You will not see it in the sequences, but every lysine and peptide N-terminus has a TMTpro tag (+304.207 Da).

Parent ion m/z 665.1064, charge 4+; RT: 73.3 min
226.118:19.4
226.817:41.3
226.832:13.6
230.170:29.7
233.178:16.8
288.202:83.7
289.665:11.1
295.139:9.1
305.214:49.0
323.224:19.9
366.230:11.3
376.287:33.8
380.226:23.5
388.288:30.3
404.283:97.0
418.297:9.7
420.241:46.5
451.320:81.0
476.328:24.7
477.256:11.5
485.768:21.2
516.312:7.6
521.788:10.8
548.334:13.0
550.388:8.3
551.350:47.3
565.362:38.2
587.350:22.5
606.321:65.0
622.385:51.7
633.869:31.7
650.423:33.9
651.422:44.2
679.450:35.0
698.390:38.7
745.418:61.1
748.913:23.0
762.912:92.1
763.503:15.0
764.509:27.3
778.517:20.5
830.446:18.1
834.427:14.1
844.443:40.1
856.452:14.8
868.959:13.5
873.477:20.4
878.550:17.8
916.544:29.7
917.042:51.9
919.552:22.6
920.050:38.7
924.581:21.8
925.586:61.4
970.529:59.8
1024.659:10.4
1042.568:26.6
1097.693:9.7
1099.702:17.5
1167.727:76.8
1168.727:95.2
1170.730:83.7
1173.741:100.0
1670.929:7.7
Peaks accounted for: {"y(2)+ +LR": 288.202, "y(4)+ +ID": 516.312, "y(5)+ +A": 587.350, "y(7)+ +SA": 745.418, "y(8)+ +Q": 873.477, "y(9)+ +P": 970.529, "y(9)++": 485.768, "b(1)+ +N(deam)": 420.241, "b(2)+ +W": 606.321, "b(4)+ +ID": 834.427, "b(5)++ +K": 633.869, "b(6)++ +E": 698.390, "b(7)++ +E": 762.912, "b(8)++ +Y": 844.443, "y(8)-NH3+": 856.452, "y(9)-NH3++": 477.256, "cleaved tag": 305.214}
Call: N(deam)WIDKEEYPQSAAIDLR
Match confidence: 99%
Formula: C107[13C]14H187N25[15N]4O37; Error: -1.1 ppm; Measured neutral mass: 2656.396 Da; Residues whose order the peaks leave open: I3-D4, S11-A12, I14-D15, L16-R17

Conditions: The enzyme used for digestion was trypsin. Acquired on Orbitrap Fusion Lumos.